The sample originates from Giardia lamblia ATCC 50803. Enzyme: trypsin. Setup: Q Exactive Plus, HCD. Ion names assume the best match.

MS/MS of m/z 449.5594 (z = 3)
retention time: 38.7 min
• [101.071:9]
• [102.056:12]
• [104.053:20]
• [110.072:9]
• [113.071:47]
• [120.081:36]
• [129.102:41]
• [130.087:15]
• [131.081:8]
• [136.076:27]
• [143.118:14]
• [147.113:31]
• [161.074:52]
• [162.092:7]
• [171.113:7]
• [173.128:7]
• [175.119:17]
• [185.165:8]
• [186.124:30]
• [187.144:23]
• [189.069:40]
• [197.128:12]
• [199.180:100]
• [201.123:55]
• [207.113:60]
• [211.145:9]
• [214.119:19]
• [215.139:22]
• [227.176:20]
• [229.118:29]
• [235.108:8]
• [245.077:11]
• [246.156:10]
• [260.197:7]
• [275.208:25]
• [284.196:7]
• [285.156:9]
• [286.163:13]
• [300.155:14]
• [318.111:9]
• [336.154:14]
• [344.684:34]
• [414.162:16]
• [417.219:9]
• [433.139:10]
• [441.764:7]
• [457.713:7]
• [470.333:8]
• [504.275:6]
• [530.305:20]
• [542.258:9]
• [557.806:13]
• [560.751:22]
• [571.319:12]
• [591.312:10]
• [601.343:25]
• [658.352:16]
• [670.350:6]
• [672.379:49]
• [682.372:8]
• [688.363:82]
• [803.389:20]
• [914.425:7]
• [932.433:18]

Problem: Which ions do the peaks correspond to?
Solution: 102.06 [immonium E] | 104.05 [immonium M] | 129.10 [y1-H2O] | 130.09 [y1-NH3] | 147.11 [y1] | 199.18 [a2] | 227.18 [b2] | 275.21 [y2] | 284.20 [b3] | 318.11 [GME internal] | 344.68 [y6 2+] | 414.16 [DPSN internal] | 433.14 [GMED internal] | 457.71 [y8-H2O 2+] | 504.28 [y4] | 542.26 [PSNDK internal] | 560.75 [y10 2+] | 591.31 [y5] | 670.35 [y6-H2O] | 688.36 [y6] | 803.39 [y7] | 914.43 [y8-H2O] | 932.43 [y8]

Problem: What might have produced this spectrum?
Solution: LLGMEDPSNDKK, 0.99

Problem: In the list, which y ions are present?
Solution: y1, y2, y4, y5, y6, y7, y8 and y10.